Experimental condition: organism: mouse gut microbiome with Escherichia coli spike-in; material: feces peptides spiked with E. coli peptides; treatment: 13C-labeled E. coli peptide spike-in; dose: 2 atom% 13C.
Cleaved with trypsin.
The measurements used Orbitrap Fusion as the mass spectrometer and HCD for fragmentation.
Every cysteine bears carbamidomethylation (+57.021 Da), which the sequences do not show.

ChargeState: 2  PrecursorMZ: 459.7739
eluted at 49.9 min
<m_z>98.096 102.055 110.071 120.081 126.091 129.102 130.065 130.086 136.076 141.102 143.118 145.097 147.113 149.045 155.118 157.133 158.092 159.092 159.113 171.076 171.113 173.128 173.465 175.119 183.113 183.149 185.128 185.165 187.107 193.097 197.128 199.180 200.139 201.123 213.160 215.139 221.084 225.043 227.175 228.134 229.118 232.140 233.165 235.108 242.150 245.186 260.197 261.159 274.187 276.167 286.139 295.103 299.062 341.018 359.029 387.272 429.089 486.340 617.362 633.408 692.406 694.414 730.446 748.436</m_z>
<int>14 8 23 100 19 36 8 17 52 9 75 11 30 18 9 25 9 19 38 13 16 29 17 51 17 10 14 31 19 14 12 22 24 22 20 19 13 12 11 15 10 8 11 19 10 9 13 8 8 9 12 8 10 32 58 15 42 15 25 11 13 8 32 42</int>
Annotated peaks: 175.119 = y1, 274.187 = y2, 387.272 = y3, 486.340 = y4, 633.408 = y5, 748.436 = y6, 171.113 = b2, 286.139 = b3, 158.092 = y1-NH3, 143.118 = a2, 120.081 = immonium F
Plausible peptides:
#1 GIDFVIVR (confidence 99%)
PTMs: none
Molecular formula: C43H71N11O11
Error: -0.2 ppm
Matched intensity: 26%
Bonds covered: 6 of 7
Measured neutral mass: 917.533 Da